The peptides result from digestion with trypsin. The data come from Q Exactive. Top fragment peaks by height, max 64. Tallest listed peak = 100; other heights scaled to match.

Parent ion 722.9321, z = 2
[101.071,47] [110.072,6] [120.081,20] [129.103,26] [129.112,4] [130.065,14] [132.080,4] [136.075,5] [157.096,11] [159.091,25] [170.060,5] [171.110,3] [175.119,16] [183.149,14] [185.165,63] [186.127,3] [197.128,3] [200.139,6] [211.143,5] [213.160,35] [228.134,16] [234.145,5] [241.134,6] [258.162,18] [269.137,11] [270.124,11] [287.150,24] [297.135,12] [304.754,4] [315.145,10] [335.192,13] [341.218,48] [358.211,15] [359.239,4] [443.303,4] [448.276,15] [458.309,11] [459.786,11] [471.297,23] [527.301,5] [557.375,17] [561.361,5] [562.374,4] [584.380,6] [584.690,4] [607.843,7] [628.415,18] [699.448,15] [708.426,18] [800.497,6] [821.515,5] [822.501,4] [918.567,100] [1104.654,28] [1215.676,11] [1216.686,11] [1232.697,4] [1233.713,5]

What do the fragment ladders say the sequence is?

With a charge of 2+, the precursor at m/z 722.9321 amounts to 1443.850 Da as a neutral molecule.

y ladder as read from the C-terminus, with water plus a proton (19.018) as the base:
y2 234.145: +215.127 = a gap that could be K + S
y3 335.192: +101.047 = T
y4 448.276: +113.084 = L/I
y5 561.361: +113.085 = L/I
y6 708.426: +147.065 = F
y7 821.515: +113.089 = L/I
y8 918.567: +97.052 = P
y9 1104.654: +186.087 = W
y10 1232.697: +128.043 = Q
Remainder from the last y ion to MH+: 212.16 = a gap that could be L/I + V

b series | from N-terminus | start H+ (1.007):
b2 213.160: +212.153 = a gap that could be L/I + V
b3 341.218: +128.058 = Q
b4 527.301: +186.083 = W

These singly charged ions give only part of the sequence: <gap 212.153>QWPLFLLT<gap 215.127>. L stands for leucine or isoleucine, which have the same mass.

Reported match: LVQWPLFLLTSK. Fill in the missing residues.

LV accounts for the 212.153 gap (calc. 212.152).
SK accounts for the 215.127 gap (calc. 215.127).
Its calculated mass is 1443.849 Da, and the precursor gives 1443.850.

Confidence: 99%
Peak identities: 101.071 is imm(Q) | 120.081 is imm(F) | 129.103 is y_1-H2O | 159.091 is imm(W) | 183.149 is internal PL-CO | 185.165 is a_2 | 200.139 is internal VQ-CO | 211.143 is internal PL | 213.160 is b_2 | 228.134 is internal VQ | 234.145 is y_2 | 287.150 is internal QW-CO | 315.145 is internal QW | 335.192 is y_3 | 341.218 is b_3 | 358.211 is internal PLF | 448.276 is y_4 | 459.786 is y_8++ | 471.297 is internal PLFL | 527.301 is b_4 | 561.361 is y_5 | 584.380 is internal PLFLL | 607.843 is y_10-H2O++ | 708.426 is y_6 | 821.515 is y_7 | 918.567 is y_8 | 1104.654 is y_9 | 1215.676 is y_10-NH3 | 1216.686 is y_10-NH3 isotope | 1232.697 is y_10